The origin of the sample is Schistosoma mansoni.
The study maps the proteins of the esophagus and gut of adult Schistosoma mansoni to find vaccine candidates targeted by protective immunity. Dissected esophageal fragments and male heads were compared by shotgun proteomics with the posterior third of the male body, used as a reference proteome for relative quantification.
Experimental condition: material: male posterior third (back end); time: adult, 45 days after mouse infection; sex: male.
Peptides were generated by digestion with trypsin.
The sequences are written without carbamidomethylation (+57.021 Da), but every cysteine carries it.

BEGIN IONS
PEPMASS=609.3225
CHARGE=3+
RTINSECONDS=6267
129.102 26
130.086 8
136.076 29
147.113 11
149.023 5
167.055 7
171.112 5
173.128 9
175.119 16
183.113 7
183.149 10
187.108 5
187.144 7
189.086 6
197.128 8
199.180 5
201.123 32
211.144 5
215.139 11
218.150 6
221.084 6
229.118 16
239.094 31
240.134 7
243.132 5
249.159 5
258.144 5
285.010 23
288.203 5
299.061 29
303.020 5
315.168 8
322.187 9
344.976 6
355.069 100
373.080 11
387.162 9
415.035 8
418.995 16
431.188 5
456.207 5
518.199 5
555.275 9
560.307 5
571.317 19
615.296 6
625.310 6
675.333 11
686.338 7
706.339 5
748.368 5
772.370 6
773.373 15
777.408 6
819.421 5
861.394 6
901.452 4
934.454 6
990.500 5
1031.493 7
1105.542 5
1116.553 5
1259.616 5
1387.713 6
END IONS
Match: VEPLKLDGLGEN[Deamidated]DLNAK
Confidence in the match: 0.95
Mods: deamidation on N12
Backbone bonds with an ion: 9 of 16
Precursor neutral mass: 1824.946 Da
Order taken from the database: V1-E2, P3-L4, L6-D7, G8-L9, G10-E11, D13-N15
Labelled peaks:
- y1-H2O, 129.102
- y1-NH3, 130.086
- y1, 147.113
- a2, 201.123
- y2, 218.150
- b2, 229.118
- y3-NH3, 315.168
- y5, 560.307
- b12-NH3++, 625.310
- y6, 675.333
- y8, 861.394
- y10, 1031.493
- y12, 1259.616
- y13, 1387.713